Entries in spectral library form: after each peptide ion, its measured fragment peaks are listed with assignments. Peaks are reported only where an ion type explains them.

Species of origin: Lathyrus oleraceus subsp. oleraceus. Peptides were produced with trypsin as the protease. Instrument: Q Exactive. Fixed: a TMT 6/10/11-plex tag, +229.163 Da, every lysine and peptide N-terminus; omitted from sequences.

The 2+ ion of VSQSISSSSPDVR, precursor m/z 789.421
158.092 6 y1-NH3+
175.119 23 y1+
230.170 65 intact tag
257.161 7 y2-NH3+
274.187 100 y2+
301.244 21 a1+
312.155 3 PDV internal
329.238 21 b1+
416.270 7 b2+
469.241 9 y4-NH3+
516.335 7 a3+
544.330 25 b3+
603.366 5 a4+
613.350 4 b4-H2O+
631.361 23 b4+
744.446 7 b5+
834.403 8 y8+
987.527 5 b8-H2O+
1034.512 6 y10+
1074.560 4 b9-H2O+
1249.596 15 y12+
1304.652 9 b11+
Chance of being right: 0.99

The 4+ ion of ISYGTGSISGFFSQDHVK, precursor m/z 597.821
110.072 20 Imm-H
120.081 100 Imm-F
136.076 20 Imm-Y
145.061 5 GS internal
173.128 11 SI-CO internal
177.102 7 GF-CO internal
201.123 5 SI internal
205.097 5 GF internal
230.170 54 intact tag
235.109 6 FS internal
253.093 7 DH internal
292.129 18 SGF internal
315.259 18 a1+
343.254 28 b1+
376.276 83 y1+
412.276 8 b2-H2O+
430.286 46 b2+
468.183 5 SQDH internal
475.344 55 y2+
565.355 17 a3+
575.339 9 b3-H2O+
593.349 33 b3+
612.403 60 y3+
650.371 52 b4+
723.423 13 a5+
727.430 28 y4+
733.413 17 b5-H2O+
751.419 19 b5+
790.428 14 b6-H2O+
808.440 31 b6+
838.461 13 y5-NH3+
867.476 18 a7+
877.461 40 b7-H2O+
895.472 29 b7+
924.507 10 y6-H2O+
942.520 40 y6+
1071.578 5 y7-H2O+
1089.591 28 y7+
1236.656 9 y8+
1293.679 13 y9+
1380.712 21 y10+
Chance of being right: 0.99

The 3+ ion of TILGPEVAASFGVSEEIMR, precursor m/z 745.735
120.081 27 Imm-F
155.081 7 GP internal
158.092 3 y1-NH3+
171.112 3 LG internal
175.119 16 y1+
189.087 2 SE-CO internal
199.108 5 PE-CO internal
207.113 6 SF-CO internal
217.082 6 SE internal
227.102 13 PE internal
230.170 8 intact tag
235.107 2 SF internal
259.092 2 EE internal
284.124 8 GPE internal
289.133 6 y2-NH3+
292.129 4 SFG internal
306.159 4 y2+
326.170 2 PEV internal
331.218 11 b1+
346.124 9 SEE internal
416.306 4 a2+
419.243 6 y3+
426.290 2 b2-H2O+
444.302 21 b2+
459.208 3 SEEI internal
529.391 3 a3+
548.286 8 y4+
557.386 31 b3+
614.407 64 b4+
677.328 4 y5+
711.463 8 b5+
764.360 17 y6+
812.507 15 a6+
840.502 100 b6+
863.429 7 y7+
911.574 5 a7+
920.450 29 y8+
939.572 19 b7+
1010.608 8 b8+
1067.519 9 y9+
1150.667 4 b10-H2O+
1154.552 14 y10+
1225.588 7 y11+
1296.624 3 y12+
Chance of being right: 0.99